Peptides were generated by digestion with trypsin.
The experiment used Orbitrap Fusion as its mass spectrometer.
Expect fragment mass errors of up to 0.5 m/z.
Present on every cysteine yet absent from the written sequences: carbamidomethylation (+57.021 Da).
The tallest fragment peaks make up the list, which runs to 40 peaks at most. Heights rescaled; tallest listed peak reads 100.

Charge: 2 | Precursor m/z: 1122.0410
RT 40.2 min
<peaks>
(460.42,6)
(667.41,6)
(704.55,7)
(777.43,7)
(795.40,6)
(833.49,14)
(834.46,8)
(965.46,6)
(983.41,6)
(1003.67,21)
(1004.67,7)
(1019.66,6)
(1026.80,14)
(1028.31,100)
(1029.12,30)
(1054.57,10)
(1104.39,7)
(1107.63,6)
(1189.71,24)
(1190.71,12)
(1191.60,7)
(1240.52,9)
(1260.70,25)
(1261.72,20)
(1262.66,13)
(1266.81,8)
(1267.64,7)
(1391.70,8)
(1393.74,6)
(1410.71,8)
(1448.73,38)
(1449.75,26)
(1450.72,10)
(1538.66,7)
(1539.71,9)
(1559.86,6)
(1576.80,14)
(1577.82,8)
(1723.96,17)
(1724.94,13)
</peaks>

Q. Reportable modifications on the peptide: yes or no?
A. No, nothing to report.

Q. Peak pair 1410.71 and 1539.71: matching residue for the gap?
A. The difference is 129.00, which corresponds to glutamate (E), residue mass 129.04.

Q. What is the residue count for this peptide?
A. 21 residues.

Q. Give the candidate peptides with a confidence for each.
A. TSPYAFQGMAADGIELMLEAK (confidence 99%)

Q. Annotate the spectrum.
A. 460.42 (y4), 667.41 (b6), 704.55 (y6), 777.43 (b7-H2O), 795.40 (b7), 833.49 (y7), 965.46 (b9-H2O), 983.41 (b9), 1003.67 (y9), 1004.67 (y9 iso1), 1028.31 (y19^2), 1054.57 (b10), 1107.63 (b11-H2O), 1189.71 (y11), 1190.71 (y11 iso1), 1240.52 (b12), 1260.70 (y12), 1261.72 (y12 iso1), 1391.70 (y13), 1393.74 (b14-NH3), 1410.71 (b14), 1448.73 (y14), 1449.75 (y14 iso1), 1539.71 (b15), 1559.86 (y15-NH3), 1576.80 (y15), 1577.82 (y15 iso1), 1723.96 (y16), 1724.94 (y16 iso1)